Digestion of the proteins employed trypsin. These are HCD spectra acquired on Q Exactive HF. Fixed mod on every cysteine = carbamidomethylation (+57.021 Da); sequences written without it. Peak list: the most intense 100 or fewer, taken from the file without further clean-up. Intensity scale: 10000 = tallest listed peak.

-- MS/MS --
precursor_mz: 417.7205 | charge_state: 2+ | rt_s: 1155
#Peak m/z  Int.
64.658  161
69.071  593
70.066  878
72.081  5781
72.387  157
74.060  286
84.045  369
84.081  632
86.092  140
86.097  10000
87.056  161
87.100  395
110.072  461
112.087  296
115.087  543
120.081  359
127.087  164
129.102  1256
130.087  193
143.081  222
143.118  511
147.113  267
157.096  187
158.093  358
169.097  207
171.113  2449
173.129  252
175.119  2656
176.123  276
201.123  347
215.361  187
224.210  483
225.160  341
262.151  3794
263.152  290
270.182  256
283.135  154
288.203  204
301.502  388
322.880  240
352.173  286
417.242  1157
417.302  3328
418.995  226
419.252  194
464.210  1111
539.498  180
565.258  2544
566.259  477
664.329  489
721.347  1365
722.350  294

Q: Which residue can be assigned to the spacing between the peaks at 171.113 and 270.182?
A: A gap of 99.069 fits valine (V), residue mass 99.068.

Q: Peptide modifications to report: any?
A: No reportable modification.

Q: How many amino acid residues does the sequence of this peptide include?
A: Number of residues: 8.

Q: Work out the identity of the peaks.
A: 86.10 imm(L/I), 72.08 imm(V), 262.15 y2, 175.12 y1, 565.26 y5, 171.11 b2, 721.35 y7, 129.10 int. GV-CO, 464.21 y4, 143.12 a2, 664.33 y6, 566.26 y5 isotope, 87.10 imm(L/I) isotope, 158.09 y1-NH3, 201.12 int. VT, 112.09 imm(R-NH3), 722.35 y7 isotope, 263.15 y2 isotope, 74.06 imm(T), 352.17 y7-H2O 2+, 176.12 y1 isotope, 270.18 b3, 173.13 int. VT-CO, 157.10 int. GV, 283.14 y5 2+

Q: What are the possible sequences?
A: {"IGVTSDSR": "near certain, 99%"}

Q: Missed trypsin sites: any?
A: The peptide contains none.

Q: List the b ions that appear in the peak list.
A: b2 and b3.

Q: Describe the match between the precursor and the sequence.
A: Taking 417.7194 as the calculated m/z, the error equals +2.6 ppm.